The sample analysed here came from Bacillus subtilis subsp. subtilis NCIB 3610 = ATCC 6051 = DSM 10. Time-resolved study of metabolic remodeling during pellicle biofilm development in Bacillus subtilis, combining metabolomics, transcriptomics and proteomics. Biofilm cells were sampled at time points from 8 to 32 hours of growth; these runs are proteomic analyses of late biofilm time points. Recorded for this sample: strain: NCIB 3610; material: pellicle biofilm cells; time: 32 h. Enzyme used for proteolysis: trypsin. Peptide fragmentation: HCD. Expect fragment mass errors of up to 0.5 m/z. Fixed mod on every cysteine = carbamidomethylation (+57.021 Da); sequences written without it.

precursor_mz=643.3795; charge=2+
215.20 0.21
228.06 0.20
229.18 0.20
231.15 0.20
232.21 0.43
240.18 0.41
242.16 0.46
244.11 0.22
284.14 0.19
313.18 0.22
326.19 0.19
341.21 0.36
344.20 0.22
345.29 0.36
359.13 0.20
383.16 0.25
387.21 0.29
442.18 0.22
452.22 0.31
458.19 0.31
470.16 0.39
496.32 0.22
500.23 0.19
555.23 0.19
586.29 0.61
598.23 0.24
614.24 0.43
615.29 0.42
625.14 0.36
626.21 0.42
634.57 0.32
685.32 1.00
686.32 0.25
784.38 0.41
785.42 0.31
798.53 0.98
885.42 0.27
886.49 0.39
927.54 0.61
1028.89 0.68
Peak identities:
232.21 y2
345.29 y3
458.19 y4
586.29 y5
685.32 y6
798.53 y7
927.54 y8
1028.89 y9
359.13 b4
215.20 y2-NH3
240.18 b3-H2O
341.21 b4-H2O
470.16 b5-H2O
634.57 precursor-H2O²⁺
686.32 y6 isotope
Leading candidate: GSLTEIVQIIGR
Estimated confidence: 0.99
Modified residues: none | Calculated mass: 1284.7402 Da | Mass error: +3.3 ppm | Explained intensity: 50% | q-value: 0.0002 | Protein: Putative ATP-dependent helicase YeeB (yeeB, O34469) | Location: 358-369 | Neutral mass: 1284.744 Da | Residues the ladder does not order: G1-L3, G11-R12